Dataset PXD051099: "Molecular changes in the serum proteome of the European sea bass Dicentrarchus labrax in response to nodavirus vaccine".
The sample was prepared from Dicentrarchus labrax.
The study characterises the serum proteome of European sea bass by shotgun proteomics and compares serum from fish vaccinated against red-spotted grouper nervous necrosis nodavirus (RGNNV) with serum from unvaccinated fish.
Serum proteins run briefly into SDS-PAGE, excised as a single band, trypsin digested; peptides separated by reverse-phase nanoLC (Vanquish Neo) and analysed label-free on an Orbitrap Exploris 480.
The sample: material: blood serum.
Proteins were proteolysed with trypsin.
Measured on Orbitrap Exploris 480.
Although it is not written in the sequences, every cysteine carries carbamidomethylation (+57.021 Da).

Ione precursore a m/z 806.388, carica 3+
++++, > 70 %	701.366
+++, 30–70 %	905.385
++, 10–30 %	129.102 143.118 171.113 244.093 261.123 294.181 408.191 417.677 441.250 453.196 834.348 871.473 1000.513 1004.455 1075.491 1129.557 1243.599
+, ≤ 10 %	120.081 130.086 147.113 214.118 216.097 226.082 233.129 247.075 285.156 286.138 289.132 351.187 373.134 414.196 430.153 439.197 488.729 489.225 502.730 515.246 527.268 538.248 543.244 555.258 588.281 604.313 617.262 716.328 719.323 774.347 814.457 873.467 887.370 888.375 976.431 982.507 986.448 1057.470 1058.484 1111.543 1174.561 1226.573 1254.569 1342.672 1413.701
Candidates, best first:
1) CKGLEMDAVAVNEEGIPYFFK (0.99)
Molecular formula: C109H165N25O33S2
Calculated mass: 2416.1443 Da
Share of listed intensity explained: 91%
Backbone bonds with an ion: 17 of 20
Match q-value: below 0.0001
Neutral mass: 2416.142 Da
Order not fixed by the main ion series: C1-K2, G3-E5
Assignments: 120.081 -> F immonium; 129.102 -> y1-H2O+; 130.086 -> y1-NH3+; 143.118 -> GL-CO internal; 147.113 -> y1+; 171.113 -> GL internal; 214.118 -> VN internal; 216.097 -> NE-CO internal; 226.082 -> NE-H2O internal; 233.129 -> PY-CO internal; 244.093 -> NE internal; 247.075 -> MD internal; 261.123 -> PY internal; 285.156 -> AVN internal; 286.138 -> DAV internal; 289.132 -> b2+; 294.181 -> y2+; 351.187 -> y5++; 373.134 -> NEE internal; 408.191 -> PYF internal; 414.196 -> AVNE internal; 417.677 -> b7++; 441.250 -> y3+; 453.196 -> b8++; 502.730 -> b9++; 538.248 -> b10++; 555.258 -> PYFF internal; 588.281 -> b5+; 604.313 -> y4+; 701.366 -> y5+; 719.323 -> b6+; 814.457 -> y6+; 834.348 -> b7+; 871.473 -> y7+; 887.370 -> b8-H2O+; 888.375 -> b8-H2O+ isotope; 905.385 -> b8+; 982.507 -> y8-H2O+; 986.448 -> b9-H2O+; 1000.513 -> y8+; 1004.455 -> b9+; 1075.491 -> b10+; 1111.543 -> y9-H2O+; 1129.557 -> y9+; 1174.561 -> b11+; 1226.573 -> y10-NH3+; 1243.599 -> y10+; 1342.672 -> y11+; 1413.701 -> y12+